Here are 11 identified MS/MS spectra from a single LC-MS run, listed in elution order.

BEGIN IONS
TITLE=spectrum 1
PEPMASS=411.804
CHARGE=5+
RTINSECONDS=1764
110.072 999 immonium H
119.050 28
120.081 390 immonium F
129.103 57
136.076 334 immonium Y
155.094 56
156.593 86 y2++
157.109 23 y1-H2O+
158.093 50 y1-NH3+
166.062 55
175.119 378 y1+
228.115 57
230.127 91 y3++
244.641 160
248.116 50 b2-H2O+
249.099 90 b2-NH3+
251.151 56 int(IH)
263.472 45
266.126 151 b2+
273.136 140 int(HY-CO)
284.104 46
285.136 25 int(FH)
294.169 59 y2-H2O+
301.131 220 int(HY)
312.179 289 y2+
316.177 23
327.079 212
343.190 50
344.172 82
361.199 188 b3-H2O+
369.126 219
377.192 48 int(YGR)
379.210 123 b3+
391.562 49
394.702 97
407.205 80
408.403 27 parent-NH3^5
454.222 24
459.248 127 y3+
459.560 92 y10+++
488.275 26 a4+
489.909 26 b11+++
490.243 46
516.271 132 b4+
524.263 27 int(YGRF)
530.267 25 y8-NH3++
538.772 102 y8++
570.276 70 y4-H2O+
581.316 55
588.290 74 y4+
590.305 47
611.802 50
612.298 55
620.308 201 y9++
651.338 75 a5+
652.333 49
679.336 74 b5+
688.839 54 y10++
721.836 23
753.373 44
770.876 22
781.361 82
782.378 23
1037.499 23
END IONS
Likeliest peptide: HQIHYHYGRFQEFHR
Chance of being right: 99%
Calculated mass: 2053.9772 Da

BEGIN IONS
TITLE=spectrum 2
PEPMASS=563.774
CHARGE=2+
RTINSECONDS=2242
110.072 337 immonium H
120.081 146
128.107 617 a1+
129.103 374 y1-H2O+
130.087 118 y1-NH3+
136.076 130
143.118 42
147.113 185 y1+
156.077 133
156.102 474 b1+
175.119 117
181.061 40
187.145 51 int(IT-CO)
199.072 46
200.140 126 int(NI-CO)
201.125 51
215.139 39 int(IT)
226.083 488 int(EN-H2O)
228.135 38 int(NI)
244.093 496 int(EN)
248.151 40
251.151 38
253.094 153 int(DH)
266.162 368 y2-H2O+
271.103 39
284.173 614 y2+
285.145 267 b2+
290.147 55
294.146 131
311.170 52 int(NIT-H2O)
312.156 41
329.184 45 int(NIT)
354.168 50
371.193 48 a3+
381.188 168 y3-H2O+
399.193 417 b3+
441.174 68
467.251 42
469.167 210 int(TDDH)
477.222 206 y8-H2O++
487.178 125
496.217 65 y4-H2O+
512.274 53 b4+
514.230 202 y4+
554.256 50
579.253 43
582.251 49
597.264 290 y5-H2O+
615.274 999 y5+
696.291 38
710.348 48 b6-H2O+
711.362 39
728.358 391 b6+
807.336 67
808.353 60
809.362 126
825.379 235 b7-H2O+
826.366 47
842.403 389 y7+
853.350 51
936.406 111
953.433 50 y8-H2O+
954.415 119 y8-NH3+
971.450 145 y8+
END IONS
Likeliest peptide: [+42.0106]-LENITDDHK
Chance of being right: 99%
Calculated mass: 1125.5302 Da

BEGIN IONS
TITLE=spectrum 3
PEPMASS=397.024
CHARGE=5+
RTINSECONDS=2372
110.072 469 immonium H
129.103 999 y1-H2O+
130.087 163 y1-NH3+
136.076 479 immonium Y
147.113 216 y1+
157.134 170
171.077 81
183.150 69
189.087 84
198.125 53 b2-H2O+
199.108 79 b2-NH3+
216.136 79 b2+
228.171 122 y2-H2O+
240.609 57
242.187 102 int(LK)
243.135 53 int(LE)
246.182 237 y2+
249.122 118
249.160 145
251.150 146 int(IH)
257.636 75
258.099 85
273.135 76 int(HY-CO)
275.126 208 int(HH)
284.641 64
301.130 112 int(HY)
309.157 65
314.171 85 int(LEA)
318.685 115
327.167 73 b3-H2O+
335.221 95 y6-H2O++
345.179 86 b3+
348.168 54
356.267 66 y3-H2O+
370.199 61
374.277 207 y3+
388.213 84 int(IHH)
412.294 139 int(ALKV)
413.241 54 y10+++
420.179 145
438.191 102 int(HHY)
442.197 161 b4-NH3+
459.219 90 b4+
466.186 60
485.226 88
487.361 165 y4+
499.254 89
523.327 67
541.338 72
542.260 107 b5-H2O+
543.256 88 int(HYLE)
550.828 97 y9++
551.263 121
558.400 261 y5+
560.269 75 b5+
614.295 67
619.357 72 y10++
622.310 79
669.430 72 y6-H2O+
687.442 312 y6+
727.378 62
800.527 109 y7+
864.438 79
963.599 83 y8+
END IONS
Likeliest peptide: KSENTAIHHYLEALKVK
Chance of being right: 99%
Calculated mass: 1980.0793 Da

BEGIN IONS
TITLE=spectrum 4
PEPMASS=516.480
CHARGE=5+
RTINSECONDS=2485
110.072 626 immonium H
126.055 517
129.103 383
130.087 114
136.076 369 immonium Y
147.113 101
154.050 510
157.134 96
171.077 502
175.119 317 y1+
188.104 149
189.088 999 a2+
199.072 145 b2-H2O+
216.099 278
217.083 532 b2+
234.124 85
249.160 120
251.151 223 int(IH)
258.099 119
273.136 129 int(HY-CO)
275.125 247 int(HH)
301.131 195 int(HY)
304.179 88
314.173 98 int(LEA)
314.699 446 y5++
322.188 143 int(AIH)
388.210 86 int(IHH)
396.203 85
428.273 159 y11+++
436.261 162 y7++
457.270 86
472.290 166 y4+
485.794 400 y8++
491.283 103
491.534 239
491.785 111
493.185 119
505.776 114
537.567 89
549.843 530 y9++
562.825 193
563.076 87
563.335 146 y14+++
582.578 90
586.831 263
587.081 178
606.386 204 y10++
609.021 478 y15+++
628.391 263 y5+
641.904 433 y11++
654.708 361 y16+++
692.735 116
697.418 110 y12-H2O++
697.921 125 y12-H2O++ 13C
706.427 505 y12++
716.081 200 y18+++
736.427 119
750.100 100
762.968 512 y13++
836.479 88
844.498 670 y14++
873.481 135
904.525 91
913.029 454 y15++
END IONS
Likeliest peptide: SEN[+0.9840]TAIHHYLEALKVKDRSPLR
Chance of being right: 95%
Lower-ranked matches: SENTAIHHYLEALKVKDRSPLR via the M+1 peak (prob. 5%)
The 1 Da shift has two readings: isotope or deamidation.
Calculated mass: 2577.3663 Da

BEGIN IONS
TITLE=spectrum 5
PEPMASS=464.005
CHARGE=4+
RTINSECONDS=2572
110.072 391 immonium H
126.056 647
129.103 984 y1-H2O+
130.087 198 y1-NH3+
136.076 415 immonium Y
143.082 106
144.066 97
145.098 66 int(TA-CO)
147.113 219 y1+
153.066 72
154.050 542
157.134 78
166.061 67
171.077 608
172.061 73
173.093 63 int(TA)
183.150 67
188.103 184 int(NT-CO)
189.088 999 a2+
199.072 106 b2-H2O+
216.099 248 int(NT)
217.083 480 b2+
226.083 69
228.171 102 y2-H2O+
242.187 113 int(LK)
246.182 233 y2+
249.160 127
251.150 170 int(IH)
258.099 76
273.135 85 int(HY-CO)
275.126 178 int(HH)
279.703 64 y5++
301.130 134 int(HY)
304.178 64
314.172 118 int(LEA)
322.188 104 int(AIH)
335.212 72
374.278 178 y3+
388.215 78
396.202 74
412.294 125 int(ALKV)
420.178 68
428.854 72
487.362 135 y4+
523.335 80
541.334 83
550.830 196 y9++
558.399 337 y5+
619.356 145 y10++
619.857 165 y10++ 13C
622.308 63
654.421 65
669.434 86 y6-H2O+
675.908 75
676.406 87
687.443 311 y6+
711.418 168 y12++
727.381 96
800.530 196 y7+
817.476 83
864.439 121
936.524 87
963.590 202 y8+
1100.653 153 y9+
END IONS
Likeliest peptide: SENTAIHHYLEALKVK
Chance of being right: 99%
Calculated mass: 1851.9843 Da

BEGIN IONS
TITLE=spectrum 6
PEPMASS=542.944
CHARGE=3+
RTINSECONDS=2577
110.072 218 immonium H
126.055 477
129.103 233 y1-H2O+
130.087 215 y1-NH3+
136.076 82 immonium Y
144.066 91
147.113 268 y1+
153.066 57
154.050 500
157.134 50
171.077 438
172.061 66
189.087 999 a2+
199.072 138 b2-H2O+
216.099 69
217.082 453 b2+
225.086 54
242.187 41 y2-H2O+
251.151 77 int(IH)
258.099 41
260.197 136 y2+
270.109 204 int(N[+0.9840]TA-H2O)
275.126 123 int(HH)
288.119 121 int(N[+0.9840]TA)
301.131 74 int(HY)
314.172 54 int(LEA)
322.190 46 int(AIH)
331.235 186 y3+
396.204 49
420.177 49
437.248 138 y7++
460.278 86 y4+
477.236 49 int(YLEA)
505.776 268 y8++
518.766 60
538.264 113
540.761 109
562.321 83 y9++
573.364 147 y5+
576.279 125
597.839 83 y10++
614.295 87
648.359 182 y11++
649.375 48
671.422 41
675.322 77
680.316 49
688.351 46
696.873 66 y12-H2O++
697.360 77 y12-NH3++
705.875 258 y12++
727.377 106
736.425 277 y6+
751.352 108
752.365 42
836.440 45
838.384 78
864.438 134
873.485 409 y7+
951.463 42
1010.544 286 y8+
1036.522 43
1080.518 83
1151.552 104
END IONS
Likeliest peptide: SEN[+0.9840]TAIHHYLEALK
Chance of being right: 99%
Calculated mass: 1625.8049 Da

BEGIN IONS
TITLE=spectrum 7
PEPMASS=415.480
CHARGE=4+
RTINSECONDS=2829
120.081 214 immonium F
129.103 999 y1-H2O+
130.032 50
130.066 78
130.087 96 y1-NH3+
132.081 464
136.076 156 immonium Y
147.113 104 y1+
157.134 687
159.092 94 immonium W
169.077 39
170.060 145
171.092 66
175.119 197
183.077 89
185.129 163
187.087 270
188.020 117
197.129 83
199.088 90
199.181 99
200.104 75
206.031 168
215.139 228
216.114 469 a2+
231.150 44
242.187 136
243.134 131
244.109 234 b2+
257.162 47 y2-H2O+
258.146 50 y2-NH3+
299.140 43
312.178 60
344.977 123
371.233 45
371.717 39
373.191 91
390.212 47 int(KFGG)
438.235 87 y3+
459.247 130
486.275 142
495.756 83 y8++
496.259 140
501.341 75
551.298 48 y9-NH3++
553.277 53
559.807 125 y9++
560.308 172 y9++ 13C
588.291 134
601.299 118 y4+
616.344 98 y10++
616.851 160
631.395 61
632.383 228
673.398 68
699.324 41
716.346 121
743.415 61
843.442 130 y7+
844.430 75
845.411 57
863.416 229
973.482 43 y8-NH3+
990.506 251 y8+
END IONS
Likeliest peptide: GWALLKFGGKYYQK
Chance of being right: 90%
Calculated mass: 1657.8980 Da

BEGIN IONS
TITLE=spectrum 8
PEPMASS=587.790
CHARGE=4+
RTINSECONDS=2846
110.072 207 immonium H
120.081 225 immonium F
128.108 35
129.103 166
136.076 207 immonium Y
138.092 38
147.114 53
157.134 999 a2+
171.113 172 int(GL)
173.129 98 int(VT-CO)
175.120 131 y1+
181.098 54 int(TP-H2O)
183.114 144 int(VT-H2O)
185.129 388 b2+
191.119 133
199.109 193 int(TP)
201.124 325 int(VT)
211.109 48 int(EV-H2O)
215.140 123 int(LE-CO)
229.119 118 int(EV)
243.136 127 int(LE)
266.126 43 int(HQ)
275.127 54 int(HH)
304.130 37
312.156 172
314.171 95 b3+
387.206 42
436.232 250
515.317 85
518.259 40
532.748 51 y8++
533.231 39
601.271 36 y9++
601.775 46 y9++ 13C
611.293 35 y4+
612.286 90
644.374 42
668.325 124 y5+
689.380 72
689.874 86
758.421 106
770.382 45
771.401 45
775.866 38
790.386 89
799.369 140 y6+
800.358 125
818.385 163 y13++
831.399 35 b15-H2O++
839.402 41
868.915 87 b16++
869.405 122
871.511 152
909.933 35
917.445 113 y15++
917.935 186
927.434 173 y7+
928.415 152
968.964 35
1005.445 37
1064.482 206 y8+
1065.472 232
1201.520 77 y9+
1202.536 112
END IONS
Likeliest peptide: ALEVTPTSSFLHHQMGLC[+57.0215]YR via the M+1 peak
Chance of being right: 90%
Calculated mass: 2346.1249 Da

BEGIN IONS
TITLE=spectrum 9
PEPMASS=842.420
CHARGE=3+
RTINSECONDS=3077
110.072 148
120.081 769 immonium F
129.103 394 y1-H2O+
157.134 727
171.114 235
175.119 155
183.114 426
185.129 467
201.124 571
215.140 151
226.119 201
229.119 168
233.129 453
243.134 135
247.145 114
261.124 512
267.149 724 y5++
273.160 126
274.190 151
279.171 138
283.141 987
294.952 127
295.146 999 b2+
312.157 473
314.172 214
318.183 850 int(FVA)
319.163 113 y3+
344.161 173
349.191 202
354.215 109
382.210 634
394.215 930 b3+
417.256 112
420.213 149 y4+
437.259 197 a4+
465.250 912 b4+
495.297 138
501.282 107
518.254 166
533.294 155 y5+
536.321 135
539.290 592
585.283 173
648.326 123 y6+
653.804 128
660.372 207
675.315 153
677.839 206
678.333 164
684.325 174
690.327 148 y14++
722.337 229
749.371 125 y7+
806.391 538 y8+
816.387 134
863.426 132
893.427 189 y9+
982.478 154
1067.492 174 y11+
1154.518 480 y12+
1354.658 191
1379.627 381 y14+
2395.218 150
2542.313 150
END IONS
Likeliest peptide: FFVAVPGQ[+0.9840]VISPQSSSSGTDLTGDK
Chance of being right: 85%
Lower-ranked matches: FFVAVPGQVISPQSSSSGTDLTGDK via the M+1 peak (prob. 10%)
The 1 Da shift has two readings: isotope or deamidation.
Calculated mass: 2524.2333 Da

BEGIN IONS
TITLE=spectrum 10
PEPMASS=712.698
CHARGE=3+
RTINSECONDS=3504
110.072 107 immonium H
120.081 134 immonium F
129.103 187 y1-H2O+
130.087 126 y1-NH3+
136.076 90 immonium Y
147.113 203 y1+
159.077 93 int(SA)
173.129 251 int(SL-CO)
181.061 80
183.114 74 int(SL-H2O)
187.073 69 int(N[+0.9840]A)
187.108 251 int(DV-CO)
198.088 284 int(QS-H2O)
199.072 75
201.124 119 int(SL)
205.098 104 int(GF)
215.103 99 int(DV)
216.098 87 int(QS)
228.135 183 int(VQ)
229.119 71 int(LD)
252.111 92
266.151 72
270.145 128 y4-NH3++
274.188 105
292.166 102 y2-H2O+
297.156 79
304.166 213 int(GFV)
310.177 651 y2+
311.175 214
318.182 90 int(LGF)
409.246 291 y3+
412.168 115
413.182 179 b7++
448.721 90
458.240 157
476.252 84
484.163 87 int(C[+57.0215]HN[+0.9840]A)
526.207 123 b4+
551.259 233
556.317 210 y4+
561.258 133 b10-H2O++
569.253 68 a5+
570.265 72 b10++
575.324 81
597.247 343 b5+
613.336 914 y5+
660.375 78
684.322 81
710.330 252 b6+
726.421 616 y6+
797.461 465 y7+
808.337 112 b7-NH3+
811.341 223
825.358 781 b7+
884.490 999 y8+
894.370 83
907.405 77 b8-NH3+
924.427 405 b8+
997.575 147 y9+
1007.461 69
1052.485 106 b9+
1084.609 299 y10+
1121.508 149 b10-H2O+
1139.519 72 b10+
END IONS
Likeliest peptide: LC[+57.0215]HN[+0.9840]ALDVQSLSALGFVYK
Chance of being right: 99%
Calculated mass: 2135.0721 Da

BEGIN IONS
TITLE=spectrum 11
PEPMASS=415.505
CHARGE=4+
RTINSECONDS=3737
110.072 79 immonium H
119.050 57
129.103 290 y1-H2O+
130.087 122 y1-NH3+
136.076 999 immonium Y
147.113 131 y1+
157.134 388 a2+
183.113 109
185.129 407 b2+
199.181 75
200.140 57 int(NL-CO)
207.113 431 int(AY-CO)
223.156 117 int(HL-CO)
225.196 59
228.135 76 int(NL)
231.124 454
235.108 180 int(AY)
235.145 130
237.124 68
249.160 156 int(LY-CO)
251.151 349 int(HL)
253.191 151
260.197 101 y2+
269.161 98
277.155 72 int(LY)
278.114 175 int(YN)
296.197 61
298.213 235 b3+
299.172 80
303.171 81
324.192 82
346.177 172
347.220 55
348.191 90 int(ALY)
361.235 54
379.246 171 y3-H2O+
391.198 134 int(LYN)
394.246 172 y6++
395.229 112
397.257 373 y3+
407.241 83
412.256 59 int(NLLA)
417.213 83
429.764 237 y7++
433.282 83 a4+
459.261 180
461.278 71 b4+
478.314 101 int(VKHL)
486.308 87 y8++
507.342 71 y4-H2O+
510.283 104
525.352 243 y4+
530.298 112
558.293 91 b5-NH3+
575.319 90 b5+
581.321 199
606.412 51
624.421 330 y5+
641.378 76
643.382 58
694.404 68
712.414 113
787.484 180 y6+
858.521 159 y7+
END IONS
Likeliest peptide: LALYNLLAYVKHLK
Chance of being right: 99%
Calculated mass: 1657.9919 Da

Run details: Organism: Homo sapiens. Proteolysis: trypsin. MS2 fragmentation method: HCD.